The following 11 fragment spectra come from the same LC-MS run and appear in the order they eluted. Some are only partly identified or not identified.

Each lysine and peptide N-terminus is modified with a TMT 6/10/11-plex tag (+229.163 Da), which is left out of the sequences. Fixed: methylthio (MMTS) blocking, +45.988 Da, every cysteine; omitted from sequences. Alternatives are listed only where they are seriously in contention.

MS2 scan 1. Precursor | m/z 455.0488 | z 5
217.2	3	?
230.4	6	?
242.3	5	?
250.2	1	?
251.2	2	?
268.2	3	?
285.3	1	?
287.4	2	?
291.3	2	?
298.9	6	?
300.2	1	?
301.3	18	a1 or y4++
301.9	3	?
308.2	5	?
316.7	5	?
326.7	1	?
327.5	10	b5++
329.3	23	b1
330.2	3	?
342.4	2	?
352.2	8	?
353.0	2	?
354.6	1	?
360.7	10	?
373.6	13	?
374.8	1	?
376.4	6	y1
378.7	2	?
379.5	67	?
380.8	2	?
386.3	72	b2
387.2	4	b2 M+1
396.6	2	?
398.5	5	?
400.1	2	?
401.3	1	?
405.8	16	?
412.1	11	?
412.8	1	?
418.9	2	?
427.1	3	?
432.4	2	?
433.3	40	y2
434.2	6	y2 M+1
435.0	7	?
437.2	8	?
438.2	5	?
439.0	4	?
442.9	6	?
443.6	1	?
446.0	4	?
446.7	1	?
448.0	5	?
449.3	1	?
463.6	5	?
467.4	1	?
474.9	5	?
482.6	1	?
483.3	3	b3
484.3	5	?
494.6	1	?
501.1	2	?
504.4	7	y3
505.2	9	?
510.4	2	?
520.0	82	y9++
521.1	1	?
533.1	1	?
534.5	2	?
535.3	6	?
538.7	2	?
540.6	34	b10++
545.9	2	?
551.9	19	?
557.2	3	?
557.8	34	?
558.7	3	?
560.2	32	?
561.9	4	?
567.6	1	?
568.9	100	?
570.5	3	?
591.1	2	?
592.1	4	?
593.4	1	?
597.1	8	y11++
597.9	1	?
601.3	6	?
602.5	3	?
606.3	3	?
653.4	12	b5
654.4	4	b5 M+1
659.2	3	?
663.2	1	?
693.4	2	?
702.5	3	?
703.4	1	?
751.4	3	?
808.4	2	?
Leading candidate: VGPP[Oxidation]GPSGNAGPP[Oxidation]GPP[Oxidation]GPAGK 0.60
Observed mass: 2270.208 Da

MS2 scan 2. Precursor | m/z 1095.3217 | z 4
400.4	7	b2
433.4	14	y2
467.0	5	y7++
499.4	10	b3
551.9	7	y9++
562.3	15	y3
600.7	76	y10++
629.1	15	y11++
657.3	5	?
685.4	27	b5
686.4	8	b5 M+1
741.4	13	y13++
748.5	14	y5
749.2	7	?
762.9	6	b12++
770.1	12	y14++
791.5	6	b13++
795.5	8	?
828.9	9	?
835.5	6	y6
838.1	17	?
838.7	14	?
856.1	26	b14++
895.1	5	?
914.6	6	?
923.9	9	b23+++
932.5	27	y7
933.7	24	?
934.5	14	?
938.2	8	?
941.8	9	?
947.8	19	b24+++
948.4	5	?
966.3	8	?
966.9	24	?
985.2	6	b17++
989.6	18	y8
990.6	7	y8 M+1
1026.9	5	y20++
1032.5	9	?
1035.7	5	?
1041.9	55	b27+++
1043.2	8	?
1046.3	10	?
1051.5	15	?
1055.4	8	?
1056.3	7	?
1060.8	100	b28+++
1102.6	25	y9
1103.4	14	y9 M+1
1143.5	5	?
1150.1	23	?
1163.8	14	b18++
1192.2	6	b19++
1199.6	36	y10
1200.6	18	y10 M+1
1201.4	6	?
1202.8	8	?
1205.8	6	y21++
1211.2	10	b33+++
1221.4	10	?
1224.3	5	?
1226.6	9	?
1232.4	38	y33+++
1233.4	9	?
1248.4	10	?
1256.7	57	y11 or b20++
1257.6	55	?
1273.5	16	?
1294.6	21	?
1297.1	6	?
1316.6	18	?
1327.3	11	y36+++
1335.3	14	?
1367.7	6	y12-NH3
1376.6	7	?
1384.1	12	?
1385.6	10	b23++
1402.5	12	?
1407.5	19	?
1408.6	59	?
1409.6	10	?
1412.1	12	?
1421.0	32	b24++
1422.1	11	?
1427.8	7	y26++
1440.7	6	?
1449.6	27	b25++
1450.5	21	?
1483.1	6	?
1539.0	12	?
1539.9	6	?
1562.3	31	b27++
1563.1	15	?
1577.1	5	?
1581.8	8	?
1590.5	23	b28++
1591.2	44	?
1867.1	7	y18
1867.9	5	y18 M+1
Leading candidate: GLVGEP[Oxidation]GPAGSKGESGNKGEP[Oxidation]GSAGPQGPP[Oxidation]GPSGEEGK 0.70
Observed mass: 4377.258 Da

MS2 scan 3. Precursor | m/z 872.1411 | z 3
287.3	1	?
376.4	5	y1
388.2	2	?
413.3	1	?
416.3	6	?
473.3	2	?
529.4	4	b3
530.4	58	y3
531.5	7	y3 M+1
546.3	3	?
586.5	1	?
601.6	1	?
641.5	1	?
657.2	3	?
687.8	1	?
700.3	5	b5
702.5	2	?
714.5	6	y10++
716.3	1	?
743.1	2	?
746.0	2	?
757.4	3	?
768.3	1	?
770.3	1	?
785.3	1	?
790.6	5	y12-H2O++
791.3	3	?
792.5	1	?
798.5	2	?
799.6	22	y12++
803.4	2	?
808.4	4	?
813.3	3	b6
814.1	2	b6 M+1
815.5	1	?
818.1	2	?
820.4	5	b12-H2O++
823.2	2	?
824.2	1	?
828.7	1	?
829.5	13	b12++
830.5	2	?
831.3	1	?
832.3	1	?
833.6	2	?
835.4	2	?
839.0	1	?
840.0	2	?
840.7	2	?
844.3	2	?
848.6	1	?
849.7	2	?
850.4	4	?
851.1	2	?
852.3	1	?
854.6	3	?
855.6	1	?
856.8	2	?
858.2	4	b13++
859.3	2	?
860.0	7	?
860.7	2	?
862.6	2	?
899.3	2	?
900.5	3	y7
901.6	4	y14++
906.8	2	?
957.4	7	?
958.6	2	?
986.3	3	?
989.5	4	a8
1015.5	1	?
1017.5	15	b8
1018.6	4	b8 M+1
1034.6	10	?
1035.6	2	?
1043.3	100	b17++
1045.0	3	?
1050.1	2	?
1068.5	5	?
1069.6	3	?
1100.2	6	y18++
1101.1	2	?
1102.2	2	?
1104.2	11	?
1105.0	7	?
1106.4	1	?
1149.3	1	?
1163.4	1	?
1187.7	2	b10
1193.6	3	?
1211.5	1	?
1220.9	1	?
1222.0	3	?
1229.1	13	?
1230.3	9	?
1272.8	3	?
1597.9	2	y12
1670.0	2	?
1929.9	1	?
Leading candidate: GEP[Oxidation]GNIGFP[Oxidation]GP[Oxidation]KGPTGDPGK 0.75
Observed mass: 2613.401 Da

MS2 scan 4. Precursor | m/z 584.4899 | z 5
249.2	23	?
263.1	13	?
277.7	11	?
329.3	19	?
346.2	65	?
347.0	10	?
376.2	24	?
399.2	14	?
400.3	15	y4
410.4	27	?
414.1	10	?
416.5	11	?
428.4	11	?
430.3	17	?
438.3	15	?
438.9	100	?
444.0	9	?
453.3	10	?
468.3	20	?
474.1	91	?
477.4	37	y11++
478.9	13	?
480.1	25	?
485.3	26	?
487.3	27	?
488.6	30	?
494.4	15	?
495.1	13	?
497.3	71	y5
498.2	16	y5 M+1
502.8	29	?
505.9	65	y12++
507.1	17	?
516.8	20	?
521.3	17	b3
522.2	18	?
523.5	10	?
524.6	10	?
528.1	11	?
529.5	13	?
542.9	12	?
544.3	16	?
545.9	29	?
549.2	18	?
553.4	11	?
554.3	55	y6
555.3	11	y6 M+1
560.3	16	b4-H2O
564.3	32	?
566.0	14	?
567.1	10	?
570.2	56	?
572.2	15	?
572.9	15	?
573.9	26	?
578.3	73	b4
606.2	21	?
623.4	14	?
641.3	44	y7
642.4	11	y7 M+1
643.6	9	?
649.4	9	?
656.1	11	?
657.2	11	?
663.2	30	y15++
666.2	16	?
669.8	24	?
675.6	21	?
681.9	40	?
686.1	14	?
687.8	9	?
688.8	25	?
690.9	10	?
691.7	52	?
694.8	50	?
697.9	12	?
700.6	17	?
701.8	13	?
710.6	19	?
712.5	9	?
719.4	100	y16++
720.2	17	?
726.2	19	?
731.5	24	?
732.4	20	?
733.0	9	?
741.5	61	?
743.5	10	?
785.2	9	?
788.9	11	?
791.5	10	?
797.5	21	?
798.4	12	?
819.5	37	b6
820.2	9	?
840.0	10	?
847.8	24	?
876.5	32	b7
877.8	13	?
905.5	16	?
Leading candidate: GFSGLQGPPGPP[Oxidation]GSP[Oxidation]GEQGPSGASGPAGPR 0.40; else GFSGLQGPP[Oxidation]GPPGSP[Oxidation]GEQGPSGASGPAGPR 0.30
Observed mass: 2917.413 Da

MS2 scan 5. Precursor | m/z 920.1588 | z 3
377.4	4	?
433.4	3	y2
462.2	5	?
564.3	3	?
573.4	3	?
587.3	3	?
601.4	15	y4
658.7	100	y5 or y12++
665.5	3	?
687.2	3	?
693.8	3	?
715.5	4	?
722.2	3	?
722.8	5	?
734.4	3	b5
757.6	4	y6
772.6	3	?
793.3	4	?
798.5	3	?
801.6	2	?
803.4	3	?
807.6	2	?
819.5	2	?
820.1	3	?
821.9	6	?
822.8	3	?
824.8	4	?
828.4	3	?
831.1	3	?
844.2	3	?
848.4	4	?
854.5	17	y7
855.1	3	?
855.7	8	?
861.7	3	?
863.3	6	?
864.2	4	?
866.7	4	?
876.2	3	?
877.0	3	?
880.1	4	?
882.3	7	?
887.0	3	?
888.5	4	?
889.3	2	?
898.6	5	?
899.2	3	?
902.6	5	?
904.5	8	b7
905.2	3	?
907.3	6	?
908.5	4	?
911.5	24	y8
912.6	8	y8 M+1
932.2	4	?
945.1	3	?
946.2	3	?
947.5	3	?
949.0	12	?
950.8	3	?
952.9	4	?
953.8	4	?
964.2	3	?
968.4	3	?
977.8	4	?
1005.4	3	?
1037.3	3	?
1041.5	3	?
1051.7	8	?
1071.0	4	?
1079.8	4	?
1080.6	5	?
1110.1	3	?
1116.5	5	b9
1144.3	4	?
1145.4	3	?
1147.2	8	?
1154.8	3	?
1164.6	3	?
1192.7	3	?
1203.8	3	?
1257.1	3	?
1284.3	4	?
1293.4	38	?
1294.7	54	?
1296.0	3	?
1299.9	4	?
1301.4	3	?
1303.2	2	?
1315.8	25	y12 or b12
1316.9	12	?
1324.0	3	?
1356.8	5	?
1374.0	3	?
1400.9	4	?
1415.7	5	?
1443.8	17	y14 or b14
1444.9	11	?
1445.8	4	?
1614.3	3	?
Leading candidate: GYP[Oxidation]GNIGP[Oxidation]VGAAGAP[Oxidation]GPHGPVGPAGK 0.65
Observed mass: 2757.455 Da

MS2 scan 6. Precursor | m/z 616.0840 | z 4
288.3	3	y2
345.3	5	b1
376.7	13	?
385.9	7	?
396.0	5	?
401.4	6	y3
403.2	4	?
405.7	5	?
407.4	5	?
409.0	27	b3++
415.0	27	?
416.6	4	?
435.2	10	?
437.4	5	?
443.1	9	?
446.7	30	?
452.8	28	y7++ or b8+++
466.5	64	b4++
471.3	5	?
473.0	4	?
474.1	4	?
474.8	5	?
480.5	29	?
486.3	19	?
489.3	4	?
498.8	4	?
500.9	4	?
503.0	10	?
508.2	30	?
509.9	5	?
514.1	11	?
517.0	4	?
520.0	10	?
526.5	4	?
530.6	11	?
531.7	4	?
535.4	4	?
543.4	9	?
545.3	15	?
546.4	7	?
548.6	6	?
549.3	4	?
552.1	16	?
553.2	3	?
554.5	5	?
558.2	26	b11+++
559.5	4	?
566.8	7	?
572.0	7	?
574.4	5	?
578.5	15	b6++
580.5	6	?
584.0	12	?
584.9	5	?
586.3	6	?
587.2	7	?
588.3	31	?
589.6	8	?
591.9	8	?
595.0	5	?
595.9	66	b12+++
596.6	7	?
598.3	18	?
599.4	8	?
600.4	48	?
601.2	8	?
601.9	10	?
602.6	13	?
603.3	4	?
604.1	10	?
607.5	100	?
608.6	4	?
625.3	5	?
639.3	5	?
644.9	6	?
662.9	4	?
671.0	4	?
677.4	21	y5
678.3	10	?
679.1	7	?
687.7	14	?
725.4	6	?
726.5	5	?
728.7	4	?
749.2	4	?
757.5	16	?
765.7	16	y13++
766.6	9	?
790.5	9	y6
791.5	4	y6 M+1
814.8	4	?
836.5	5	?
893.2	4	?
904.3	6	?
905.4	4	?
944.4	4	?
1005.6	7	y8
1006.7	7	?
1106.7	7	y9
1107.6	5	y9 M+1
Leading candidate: N[Deamidated]NKDSHSLTTNIM[Oxidation]EILR 0.70; else NN[Deamidated]KDSHSLTTNIM[Oxidation]EILR 0.25
Observed mass: 2460.307 Da

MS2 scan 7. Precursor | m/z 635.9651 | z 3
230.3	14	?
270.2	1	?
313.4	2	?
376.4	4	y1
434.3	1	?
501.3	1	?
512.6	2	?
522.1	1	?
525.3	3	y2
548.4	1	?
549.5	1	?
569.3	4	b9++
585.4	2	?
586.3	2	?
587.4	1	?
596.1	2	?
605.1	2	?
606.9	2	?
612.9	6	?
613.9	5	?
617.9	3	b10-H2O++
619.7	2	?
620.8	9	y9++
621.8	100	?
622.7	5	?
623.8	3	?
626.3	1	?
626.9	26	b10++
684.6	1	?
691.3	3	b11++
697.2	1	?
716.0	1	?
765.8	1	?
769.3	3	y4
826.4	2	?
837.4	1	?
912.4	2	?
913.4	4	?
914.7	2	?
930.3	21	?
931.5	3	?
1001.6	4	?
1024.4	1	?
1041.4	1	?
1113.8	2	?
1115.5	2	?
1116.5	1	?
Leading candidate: GFMTN[Deamidated]GADIDECK 0.65
Observed mass: 1904.873 Da

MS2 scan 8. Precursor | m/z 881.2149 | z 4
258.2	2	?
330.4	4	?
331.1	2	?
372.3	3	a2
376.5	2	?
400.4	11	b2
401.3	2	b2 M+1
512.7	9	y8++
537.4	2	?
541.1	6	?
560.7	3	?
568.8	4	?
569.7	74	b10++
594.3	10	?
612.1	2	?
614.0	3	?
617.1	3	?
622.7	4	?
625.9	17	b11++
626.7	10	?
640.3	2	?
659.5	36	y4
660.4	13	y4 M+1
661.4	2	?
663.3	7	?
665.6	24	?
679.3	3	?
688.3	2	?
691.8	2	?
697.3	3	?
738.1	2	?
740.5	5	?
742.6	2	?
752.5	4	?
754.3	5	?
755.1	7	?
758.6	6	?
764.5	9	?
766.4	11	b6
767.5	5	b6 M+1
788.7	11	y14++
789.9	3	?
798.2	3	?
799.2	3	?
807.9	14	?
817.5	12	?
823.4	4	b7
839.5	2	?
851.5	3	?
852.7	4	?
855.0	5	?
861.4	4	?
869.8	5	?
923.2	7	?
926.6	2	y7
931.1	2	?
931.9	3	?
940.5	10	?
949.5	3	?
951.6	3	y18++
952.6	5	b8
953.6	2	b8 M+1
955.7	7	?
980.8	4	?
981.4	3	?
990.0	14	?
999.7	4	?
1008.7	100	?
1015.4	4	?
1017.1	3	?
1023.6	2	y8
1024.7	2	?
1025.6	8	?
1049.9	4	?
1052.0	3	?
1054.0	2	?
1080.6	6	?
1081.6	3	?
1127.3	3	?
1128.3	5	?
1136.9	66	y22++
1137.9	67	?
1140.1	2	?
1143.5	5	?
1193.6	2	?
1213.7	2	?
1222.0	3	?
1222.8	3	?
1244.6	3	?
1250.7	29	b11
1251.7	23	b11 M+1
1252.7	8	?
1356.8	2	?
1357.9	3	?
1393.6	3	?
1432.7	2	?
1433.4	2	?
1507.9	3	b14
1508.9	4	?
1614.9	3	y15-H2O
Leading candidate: GIP[Oxidation]GPVGEQGLP[Oxidation]GSP[Oxidation]GPDGPP[Oxidation]GPMGPPGLP[Oxidation]GLK 0.35; else GIP[Oxidation]GPVGEQGLP[Oxidation]GSP[Oxidation]GPDGPPGPM[Oxidation]GPPGLP[Oxidation]GLK 0.20; else GIP[Oxidation]GPVGEQGLP[Oxidation]GSP[Oxidation]GPDGPPGP[Oxidation]MGPPGLP[Oxidation]GLK 0.05
Observed mass: 3520.830 Da

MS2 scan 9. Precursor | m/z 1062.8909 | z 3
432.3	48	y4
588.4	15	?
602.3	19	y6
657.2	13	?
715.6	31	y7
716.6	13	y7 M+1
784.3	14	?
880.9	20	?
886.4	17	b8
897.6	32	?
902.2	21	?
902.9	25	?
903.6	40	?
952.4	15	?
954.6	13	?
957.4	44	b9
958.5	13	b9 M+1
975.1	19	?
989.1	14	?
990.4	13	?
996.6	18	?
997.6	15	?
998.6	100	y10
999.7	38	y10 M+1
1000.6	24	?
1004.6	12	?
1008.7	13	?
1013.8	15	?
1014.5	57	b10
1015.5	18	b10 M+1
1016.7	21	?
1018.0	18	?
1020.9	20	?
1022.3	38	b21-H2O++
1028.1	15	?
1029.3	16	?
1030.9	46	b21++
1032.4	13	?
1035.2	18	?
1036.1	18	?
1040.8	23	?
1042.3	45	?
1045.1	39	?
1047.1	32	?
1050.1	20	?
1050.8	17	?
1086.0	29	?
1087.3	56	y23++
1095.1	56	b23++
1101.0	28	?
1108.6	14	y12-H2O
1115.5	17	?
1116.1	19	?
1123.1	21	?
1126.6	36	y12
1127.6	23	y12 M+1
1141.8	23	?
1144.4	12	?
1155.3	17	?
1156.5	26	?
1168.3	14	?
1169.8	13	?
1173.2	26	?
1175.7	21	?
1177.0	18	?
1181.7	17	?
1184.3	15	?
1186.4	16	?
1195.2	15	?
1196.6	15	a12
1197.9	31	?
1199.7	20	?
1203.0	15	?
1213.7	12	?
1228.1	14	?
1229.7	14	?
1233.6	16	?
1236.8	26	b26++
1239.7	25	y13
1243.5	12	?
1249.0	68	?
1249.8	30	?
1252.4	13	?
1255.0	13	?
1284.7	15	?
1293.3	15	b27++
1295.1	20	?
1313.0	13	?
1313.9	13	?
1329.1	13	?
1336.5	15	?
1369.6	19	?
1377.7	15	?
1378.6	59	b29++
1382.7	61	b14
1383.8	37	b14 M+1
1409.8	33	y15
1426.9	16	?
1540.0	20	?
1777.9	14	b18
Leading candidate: GPSGEAGTAGPP[Oxidation]GTP[Oxidation]GPQGLLGAP[Oxidation]GILGLP[Oxidation]GSR 0.35
Observed mass: 3185.651 Da

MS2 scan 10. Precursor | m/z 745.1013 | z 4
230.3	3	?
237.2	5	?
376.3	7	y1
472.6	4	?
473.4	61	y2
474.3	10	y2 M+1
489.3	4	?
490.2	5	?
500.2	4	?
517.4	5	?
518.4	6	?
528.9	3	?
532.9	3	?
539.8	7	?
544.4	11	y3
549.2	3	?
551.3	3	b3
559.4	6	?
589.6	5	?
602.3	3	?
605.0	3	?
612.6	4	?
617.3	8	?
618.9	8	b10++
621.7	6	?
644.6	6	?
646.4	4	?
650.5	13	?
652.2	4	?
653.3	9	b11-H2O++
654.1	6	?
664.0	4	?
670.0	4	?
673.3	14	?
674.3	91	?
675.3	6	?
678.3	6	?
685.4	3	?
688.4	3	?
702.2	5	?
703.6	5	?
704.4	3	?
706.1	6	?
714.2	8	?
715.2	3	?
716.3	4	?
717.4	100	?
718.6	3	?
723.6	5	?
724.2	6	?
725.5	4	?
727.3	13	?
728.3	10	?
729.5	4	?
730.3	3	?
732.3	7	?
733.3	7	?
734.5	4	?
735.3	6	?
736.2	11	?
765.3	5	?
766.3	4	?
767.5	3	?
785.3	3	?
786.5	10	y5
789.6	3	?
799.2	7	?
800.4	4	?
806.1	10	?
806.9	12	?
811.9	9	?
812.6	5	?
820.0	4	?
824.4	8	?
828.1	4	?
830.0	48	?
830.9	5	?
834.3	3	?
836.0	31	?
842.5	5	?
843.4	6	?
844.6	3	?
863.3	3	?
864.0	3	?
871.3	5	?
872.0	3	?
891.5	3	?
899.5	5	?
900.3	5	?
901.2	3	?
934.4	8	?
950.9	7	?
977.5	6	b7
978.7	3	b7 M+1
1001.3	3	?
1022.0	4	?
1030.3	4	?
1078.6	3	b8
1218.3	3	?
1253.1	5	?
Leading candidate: TGYTPDITGTSCVDLNECNQAPK 0.90
Calculated mass: 2976.3743 Da | Mass error: +0.6 ppm | Intensity explained: 16% | Observed mass: 2976.376 Da

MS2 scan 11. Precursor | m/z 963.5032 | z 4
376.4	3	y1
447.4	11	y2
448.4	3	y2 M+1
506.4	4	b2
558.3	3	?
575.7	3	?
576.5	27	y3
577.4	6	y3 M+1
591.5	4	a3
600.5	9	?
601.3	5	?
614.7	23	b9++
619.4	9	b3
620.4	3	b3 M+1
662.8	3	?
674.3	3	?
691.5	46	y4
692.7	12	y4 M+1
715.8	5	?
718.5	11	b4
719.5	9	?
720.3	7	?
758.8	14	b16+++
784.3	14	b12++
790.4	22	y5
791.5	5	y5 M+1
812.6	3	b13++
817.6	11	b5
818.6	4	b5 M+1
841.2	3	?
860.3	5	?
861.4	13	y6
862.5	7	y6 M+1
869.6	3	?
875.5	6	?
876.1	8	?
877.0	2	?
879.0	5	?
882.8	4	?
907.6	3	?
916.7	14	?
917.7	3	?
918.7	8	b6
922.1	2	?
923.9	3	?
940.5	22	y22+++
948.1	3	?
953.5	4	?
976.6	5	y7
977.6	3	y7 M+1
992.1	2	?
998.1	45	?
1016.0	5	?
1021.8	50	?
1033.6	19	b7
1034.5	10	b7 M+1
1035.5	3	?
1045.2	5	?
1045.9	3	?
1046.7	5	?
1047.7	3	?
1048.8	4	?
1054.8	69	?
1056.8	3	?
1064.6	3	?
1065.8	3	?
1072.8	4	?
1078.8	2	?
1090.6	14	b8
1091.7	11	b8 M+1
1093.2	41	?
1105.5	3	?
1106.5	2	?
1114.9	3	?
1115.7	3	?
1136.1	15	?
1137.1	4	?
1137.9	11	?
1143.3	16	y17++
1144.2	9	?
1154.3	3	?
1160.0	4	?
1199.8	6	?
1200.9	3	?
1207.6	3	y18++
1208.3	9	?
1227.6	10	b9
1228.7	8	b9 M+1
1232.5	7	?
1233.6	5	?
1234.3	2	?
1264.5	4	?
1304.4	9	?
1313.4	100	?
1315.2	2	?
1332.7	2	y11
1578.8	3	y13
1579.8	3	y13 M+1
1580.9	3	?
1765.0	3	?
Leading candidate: YLIVVTDGHPLEGYKEPCGGLEDAVN[Deamidated]EAK 0.98
Calculated mass: 3849.9777 Da | Mass error: +1.5 ppm | Intensity explained: 41% | Observed mass: 3849.984 Da

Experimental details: The sample is from Homo sapiens. Peptides were generated by digestion with trypsin. Acquisition details: instrument Orbitrap Fusion Lumos, fragmentation CID. Fragment tolerance: 0.5 m/z.